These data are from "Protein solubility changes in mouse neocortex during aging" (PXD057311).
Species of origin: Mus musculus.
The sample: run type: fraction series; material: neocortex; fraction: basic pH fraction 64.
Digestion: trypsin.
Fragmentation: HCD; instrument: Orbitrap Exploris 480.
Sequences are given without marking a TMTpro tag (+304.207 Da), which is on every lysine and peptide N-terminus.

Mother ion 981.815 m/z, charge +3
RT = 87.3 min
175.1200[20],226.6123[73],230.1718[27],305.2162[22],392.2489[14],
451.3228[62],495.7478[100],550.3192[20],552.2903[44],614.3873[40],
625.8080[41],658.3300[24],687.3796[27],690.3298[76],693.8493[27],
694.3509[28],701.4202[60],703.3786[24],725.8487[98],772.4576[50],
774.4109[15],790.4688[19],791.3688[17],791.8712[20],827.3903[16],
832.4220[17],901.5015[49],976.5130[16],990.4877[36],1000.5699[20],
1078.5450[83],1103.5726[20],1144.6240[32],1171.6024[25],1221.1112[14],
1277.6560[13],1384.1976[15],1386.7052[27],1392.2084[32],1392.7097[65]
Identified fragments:
305.2162,cleaved tag
451.3228,y1
495.7478,b7^2
550.3192,b3
552.2903,b8^2
614.3873,y2
625.8080,b9^2
687.3796,b4
690.3298,b10^2
701.4202,y3
725.8487,b11^2
772.4576,y4
774.4109,b5
791.3688,b12^2
791.8712,b12^2 M+1
901.5015,y5
990.4877,b7
1000.5699,y6
1103.5726,b8
1144.6240,y8
Best match: ASSHSTDLM[+15.9949]EAMAM[+15.9949]GSVEASYK [0.95]
Modifications: oxidation on M9 and oxidation on M14
Formula: C110[13C]14H201N27[15N]4O44S3
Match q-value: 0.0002
Source protein: Isoform M1 of Pyruvate kinase PKM (Pkm, P52480-2)
Protein positions: 401-422
Species: Mus musculus
Precursor neutral mass: 2942.423 Da
Apparently also in the isolation window: SLGLDTNASQAAGGRAPLEEGSLSPSR, charge 3, m/z 982.52; its peaks: y1 175.1200, y7 703.3786, b5 790.4688, y8 832.4220, y11 1171.6024